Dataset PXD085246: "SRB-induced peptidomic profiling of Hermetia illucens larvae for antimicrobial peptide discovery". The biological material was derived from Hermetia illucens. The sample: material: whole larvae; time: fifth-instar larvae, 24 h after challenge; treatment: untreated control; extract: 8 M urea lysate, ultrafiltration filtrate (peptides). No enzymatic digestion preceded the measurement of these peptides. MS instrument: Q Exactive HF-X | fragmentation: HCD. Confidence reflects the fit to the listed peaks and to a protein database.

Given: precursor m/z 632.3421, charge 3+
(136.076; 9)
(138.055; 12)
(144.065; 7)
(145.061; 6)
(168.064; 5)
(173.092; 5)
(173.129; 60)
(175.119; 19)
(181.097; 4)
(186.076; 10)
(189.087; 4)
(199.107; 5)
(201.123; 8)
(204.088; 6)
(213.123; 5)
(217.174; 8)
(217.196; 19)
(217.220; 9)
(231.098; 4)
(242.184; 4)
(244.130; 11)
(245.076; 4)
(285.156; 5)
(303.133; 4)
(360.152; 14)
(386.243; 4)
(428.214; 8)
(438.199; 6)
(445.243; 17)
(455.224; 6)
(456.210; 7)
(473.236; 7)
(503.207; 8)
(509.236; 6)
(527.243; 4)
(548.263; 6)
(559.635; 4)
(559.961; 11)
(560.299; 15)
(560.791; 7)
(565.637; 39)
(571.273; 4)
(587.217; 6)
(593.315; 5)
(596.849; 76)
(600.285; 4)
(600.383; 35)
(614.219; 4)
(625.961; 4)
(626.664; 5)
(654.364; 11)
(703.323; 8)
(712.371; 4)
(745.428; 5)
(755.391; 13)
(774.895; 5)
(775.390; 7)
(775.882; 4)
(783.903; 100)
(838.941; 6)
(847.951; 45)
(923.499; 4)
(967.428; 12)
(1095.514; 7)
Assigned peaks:
  145.06 internal-GS
  173.13 a2
  175.12 y1
  201.12 b2
  242.18 internal-LK
  386.24 b4
  428.21 internal-DSPK
  565.64 y15³⁺
  571.27 b6-NH3
  596.85 y10²⁺
  600.38 y5
  626.66 p-NH3³⁺
  654.36 y11²⁺
  703.32 b7
  755.39 y13²⁺
  774.90 y14-H2O²⁺
  775.39 y14-NH3²⁺
  783.90 y14²⁺
  838.94 y15-H2O²⁺
  847.95 y15²⁺
  923.50 y8
Proposed peptides:
- SLKGSDDIRAHDSPKIR [99%]
Formula: C79H135N27O27
Calculated mass: 1894.0021 Da
Error: +1.3 ppm
Explained intensity: 60%
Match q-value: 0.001
Protein: Myofilin (HERILL_LOCUS15006, A0A7R8V4S6)